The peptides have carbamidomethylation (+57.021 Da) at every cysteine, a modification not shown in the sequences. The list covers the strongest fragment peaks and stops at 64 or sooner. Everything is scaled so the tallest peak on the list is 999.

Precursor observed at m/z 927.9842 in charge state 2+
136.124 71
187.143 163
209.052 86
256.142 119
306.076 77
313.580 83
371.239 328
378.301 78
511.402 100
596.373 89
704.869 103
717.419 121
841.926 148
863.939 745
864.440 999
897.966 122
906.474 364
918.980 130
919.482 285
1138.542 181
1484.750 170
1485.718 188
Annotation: 717.419 y6; 1484.750 y12; 371.239 b3; 1138.542 b9; 187.143 a2; 918.980 precursor-H2O++; 919.482 precursor-NH3++
Assignment: TLRPWPEEEIREATK (prob. 0.60)
Neutral mass: 1853.954 Da

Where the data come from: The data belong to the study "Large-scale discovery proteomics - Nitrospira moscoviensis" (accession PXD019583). Species: Nitrospira moscoviensis. Recorded for this sample: run type: fraction series; strain: M-1; genome: NZ_CP011801.1; material: cells; medium: NOB mineral salts medium with nitrite; setting: membrane bioreactor, steady state; extract: soluble protein fraction, high pH reversed-phase fractionated; fraction: high pH fraction 4. Protease: trypsin. MS/MS acquired on Q Exactive.